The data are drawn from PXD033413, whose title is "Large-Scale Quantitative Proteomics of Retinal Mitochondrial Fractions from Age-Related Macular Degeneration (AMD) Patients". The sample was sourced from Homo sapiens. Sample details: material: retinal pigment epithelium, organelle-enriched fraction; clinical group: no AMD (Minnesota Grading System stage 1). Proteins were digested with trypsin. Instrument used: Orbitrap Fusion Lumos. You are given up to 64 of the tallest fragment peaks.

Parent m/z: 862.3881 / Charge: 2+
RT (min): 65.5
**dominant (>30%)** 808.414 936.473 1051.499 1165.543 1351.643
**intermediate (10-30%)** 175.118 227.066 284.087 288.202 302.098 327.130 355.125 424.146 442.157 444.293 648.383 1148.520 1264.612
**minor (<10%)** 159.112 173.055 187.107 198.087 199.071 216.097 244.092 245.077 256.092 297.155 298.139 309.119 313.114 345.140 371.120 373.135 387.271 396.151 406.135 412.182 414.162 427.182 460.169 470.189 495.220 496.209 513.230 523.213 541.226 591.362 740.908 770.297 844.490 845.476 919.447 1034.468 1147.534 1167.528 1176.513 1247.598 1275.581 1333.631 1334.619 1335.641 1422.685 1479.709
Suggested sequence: EDGASVNDQC(+57.02)GFGVLR (99%)
Intensity explained: 81%; Species: Homo sapiens; Order not fixed by the main ion series: E1-D2
Fragment ions: y10 1165.543, y12 1351.643, y8 936.473, y9 1051.499, y7 808.414, y11 1264.612, y6 648.383, y4 444.293, y1 175.118, b5-H2O 442.157, y2 288.202, b3-H2O 284.087, y10-NH3 1148.520, b2-H2O 227.066, b3 302.098, b4-H2O 355.125, y8-NH3 919.447, y5 591.362, y12-NH3 1334.619, internal SV-CO 159.112, b6-H2O 541.226, b4 373.135, internal GAS 216.097, b2 245.077, y3 387.271, internal DQ 244.092, y13 1422.685, a4 345.140, b5 460.169, y14 1479.709, internal GAS-H2O 198.087, internal SV 187.107, y12-H2O 1333.631, y10-H2O 1147.534, internal DG 173.055, b8-H2O 770.297, y9-NH3 1034.468